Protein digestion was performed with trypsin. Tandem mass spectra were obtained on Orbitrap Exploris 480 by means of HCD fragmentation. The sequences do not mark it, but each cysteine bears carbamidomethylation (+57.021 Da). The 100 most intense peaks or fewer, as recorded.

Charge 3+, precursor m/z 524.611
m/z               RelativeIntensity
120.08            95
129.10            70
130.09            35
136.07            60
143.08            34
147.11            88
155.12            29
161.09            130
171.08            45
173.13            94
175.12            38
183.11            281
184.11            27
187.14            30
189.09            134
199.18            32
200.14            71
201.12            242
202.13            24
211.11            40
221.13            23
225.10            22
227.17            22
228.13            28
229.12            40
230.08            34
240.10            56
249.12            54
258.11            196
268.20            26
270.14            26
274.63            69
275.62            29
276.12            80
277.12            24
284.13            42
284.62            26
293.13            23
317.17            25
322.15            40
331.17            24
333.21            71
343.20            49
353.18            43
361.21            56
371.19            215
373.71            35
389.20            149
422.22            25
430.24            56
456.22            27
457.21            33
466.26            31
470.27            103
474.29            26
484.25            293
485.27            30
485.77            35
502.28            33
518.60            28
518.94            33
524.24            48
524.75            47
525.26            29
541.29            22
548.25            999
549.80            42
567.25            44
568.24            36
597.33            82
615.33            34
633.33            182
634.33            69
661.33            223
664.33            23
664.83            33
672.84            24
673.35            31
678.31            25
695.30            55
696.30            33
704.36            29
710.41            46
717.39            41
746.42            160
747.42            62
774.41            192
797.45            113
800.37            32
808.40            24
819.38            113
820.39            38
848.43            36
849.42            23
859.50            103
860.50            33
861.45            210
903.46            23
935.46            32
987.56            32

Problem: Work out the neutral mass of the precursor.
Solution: That works out to 1570.811 Da: (m/z − 1.00728) × 3.

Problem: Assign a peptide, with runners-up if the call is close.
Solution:
* QVDNQQLLYHSVK [confident]

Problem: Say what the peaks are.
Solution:
147.11,y1 +K
333.21,y3 +SV
470.27,y4 +H
633.33,y5 +Y
317.17,y5²⁺
746.42,y6 +L
373.71,y6²⁺
859.50,y7 +L
987.56,y8 +Q
615.33,y10²⁺ +NQ
672.84,y11²⁺ +D
228.13,b2 +QV
129.10,y1-H2O
130.09,y1-NH3
485.27,y8-H2O²⁺
485.77,y8-NH3²⁺
549.80,y9-NH3²⁺
664.33,y11-NH3²⁺
211.11,b2-NH3
567.25,b5-H2O
568.24,b5-NH3
695.30,b6-H2O
808.40,b7-H2O
704.36,b12-H2O²⁺
200.14,a2
518.60,p-H2O³⁺
518.94,p-NH3³⁺
484.25,int NQQL
136.07,imm(Y)
634.33,y5 13C
664.83,y11-NH3²⁺ 13C
696.30,b6-H2O 13C
747.42,y6 13C
860.50,y7 13C

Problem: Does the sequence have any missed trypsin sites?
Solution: Zero.

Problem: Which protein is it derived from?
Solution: AP complex subunit beta (apb-1, Q9N4F3), residues 899 to 911.